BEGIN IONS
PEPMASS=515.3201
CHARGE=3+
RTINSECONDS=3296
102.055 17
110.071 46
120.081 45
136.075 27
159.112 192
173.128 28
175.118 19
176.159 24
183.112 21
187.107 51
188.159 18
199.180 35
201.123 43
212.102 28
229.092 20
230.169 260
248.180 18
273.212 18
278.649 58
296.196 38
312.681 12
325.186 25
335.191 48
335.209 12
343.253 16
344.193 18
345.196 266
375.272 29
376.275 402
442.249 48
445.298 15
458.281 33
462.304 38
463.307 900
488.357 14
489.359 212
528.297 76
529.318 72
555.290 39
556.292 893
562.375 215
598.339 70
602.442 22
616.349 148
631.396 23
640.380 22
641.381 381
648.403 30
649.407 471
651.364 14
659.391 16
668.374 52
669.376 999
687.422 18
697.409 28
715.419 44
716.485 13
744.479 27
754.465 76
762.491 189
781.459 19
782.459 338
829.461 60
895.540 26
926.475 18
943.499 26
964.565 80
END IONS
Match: [+229.1629]-DPNLLLSVSK[+229.1629] - 99%
Modified residues: a TMT 6/10/11-plex tag on the N-terminus and a TMT 6/10/11-plex tag on K10; Calculated monoisotopic mass: 1542.9387 Da; Bond coverage: 9 of 9; Protein: Polycomb protein EED (EED, O75530); Protein's organism: Homo sapiens; Stretches of unproven order: none
Peak labels: 376.275 (y1), 463.307 (y2), 562.375 (y3), 649.407 (y4), 762.491 (y5), 345.196 (b1), 442.249 (b2), 556.292 (b3), 669.376 (b4), 782.459 (b5), 895.540 (b6), 445.298 (y2-H2O), 631.396 (y4-H2O), 744.479 (y5-H2O), 651.364 (b4-H2O), 964.565 (b7-H2O), 528.297 (a3), 641.381 (a4), 754.465 (a5), 159.112 (int(SV-CO)), 173.128 (int(LS-CO)), 183.112 (int(LS-H2O)), 187.107 (int(SV)), 201.123 (int(LS)), 212.102 (int(PN)), 325.186 (int(PNL)), 230.169 (tag ion)
Probable co-eluting peptide: [+229.1629]-DLASVNNLLK[+229.1629] (3+, m/z 515.65): 458.281 (b2), 489.359 (y2), 529.318 (b3), 602.442 (y3), 616.349 (b4), 715.419 (b5), 716.485 (y4), 829.461 (b6), 943.499 (b7)

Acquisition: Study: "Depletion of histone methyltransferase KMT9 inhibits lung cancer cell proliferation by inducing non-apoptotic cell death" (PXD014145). The sample material stems from Homo sapiens. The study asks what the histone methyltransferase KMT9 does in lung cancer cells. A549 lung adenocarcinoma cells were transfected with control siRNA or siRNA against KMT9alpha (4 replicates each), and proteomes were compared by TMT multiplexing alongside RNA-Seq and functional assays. Conditions of this sample: strain: A549; material: cells; time: 3 days after transfection; medium: DMEM with 10% fetal calf serum; mixed conditions: siControl and siKMT9alpha knock-down, 4 replicates each. Proteins were digested with trypsin. Recorded with HCD fragmentation (instrument: Q Exactive).